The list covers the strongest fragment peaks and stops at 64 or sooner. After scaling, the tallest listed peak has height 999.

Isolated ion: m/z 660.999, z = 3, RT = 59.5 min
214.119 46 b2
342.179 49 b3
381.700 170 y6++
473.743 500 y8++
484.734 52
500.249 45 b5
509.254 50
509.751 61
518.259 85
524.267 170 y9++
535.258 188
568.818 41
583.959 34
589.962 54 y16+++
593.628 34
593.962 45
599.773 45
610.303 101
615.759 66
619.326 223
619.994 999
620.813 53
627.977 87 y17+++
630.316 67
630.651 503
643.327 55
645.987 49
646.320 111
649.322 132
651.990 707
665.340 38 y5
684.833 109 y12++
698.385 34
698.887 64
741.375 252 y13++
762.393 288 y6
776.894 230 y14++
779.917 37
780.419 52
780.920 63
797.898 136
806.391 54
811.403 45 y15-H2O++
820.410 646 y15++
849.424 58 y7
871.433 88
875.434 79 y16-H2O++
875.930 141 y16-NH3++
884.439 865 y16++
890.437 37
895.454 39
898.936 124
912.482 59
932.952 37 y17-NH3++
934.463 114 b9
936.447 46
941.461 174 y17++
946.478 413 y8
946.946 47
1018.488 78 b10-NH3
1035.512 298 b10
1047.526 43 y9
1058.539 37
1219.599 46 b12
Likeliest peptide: VNQSALEAVTPSPSFQQR + a sodium ion in place of a proton (+21.982 Da) (site open), high
Protein: DCC-interacting protein 13-alpha (Appl1, Q8K3H0)
Observed mass: 1979.975 Da

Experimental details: Taxon: Mus musculus. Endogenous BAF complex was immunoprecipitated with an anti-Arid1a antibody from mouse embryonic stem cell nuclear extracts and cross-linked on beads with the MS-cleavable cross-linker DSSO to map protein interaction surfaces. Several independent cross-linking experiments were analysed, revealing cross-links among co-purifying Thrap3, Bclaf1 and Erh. Recorded for this sample: strain: mouse embryonic stem cells; material: nuclear extract; treatment: DSSO cross-linking; extract: anti-ARID1A immunoprecipitation, high-pH reversed-phase fractionated. The digest was prepared with trypsin. Recorded with CID fragmentation (instrument: Orbitrap Fusion Lumos).